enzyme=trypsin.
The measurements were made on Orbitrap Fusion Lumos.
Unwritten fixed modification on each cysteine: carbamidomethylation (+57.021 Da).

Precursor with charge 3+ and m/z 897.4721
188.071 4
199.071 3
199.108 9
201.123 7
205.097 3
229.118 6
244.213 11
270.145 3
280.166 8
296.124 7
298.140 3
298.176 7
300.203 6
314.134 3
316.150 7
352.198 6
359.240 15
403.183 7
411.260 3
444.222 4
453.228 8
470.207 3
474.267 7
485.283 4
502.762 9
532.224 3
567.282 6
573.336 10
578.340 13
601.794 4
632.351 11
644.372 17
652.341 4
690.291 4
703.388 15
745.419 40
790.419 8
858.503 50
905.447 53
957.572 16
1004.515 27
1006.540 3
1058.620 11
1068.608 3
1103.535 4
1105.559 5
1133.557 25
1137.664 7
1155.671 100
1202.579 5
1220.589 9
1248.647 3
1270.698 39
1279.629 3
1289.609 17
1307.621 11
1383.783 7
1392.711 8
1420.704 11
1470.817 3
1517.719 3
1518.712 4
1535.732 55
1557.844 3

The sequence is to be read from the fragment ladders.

The 3+ precursor ion, m/z 897.4721, has neutral mass 2689.394 Da.

Reading the y ions from the C-terminus, with water plus a proton (19.018) as the start:
y? 359.240: +340.222 = a gap of unknown composition
y? 474.267: +115.027 = D
y? 573.336: +99.069 = V
y? 644.372: +71.036 = A
y? 745.419: +101.047 = T
y? 858.503: +113.084 = L/I
y? 957.572: +99.069 = V
y? 1058.620: +101.048 = T
y? 1155.671: +97.051 = P
y? 1270.698: +115.027 = D
y? 1383.783: +113.085 = L/I
y? 1470.817: +87.034 = S
y? 1557.844: +87.027 = S
Mass difference, last y ion to MH+: 1132.56 = a gap of unknown composition

Take a proton (1.007) as the start and read the b series from the N-terminus:
b? 485.283: +484.276 = a gap of unknown composition
b? 632.351: +147.068 = F
b? 703.388: +71.037 = A
b? 790.419: +87.031 = S
b? 905.447: +115.028 = D
b? 1004.515: +99.068 = V
b? 1133.557: +129.042 = E
b? 1220.589: +87.032 = S
b? 1307.621: +87.032 = S
b? 1420.704: +113.083 = L/I
b? 1535.732: +115.028 = D

Sequence with mass gaps: [484.276 Da]FASDVESSLDPTVLTAVD[340.222 Da]. L = Leu or Ile.

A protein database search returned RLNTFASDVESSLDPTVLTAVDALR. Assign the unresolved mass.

484.276 = RLNT (calculated 484.276)
340.222 = ALR (calculated 340.222)
Peptide mass: 2689.392 Da (calculated).

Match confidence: almost certain, 99%
Fragment ions:
m/z 199.108: int. PT
m/z 201.123: int. SL
m/z 229.118: int. VE
m/z 280.166: int. PTV-H2O
m/z 296.124: int. DPT-H2O
m/z 298.140: int. VES-H2O
m/z 298.176: int. PTV
m/z 314.134: int. DPT
m/z 316.150: int. VES
m/z 352.198: b6²⁺
m/z 359.240: y3
m/z 403.183: int. VESS
m/z 411.260: int. PTVL
m/z 444.222: b8-H2O²⁺
m/z 453.228: b8²⁺
m/z 474.267: y4
m/z 485.283: b4
m/z 502.762: b9²⁺
m/z 567.282: b10²⁺
m/z 573.336: y5
m/z 578.340: y11²⁺
m/z 601.794: b11-H2O²⁺
m/z 632.351: b5
m/z 644.372: y6
m/z 703.388: b6
m/z 745.419: y7
m/z 790.419: b7
m/z 858.503: y8
m/z 905.447: b8
m/z 957.572: y9
m/z 1004.515: b9
m/z 1058.620: y10
m/z 1105.559: a10
m/z 1133.557: b10
m/z 1137.664: y11-H2O
m/z 1155.671: y11
m/z 1202.579: b11-H2O
m/z 1220.589: b11
m/z 1270.698: y12
m/z 1279.629: a12
m/z 1289.609: b12-H2O
m/z 1307.621: b12
m/z 1383.783: y13
m/z 1392.711: a13
m/z 1420.704: b13
m/z 1470.817: y14
m/z 1517.719: b14-H2O
m/z 1518.712: b14-NH3
m/z 1535.732: b14
m/z 1557.844: y15